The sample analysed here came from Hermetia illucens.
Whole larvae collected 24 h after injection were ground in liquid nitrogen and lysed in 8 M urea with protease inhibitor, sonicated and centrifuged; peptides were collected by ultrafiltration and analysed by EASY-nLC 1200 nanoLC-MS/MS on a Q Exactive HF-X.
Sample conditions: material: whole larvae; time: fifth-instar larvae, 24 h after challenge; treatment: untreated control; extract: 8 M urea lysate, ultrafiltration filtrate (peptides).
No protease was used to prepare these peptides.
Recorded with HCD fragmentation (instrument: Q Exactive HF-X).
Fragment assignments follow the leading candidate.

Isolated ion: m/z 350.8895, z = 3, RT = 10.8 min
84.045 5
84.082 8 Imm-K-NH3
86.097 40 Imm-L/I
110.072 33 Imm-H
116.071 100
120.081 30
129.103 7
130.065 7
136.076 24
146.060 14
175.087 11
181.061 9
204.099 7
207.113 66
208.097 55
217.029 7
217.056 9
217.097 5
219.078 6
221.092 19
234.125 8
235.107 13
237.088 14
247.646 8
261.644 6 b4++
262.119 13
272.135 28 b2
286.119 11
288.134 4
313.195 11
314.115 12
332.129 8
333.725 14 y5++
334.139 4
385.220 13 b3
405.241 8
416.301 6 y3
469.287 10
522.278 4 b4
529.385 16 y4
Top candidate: RDLHIRKL
How sure: 99%
Elemental formula: C46H83N17O11; Intensity explained: 25%; Bond coverage: 4 of 7; From protein: Large ribosomal subunit protein uL5 (HERILL_LOCUS10811, A0A7R8YX78); Protein positions: 26-33; Taxon: Hermetia illucens; Neutral mass: 1049.647 Da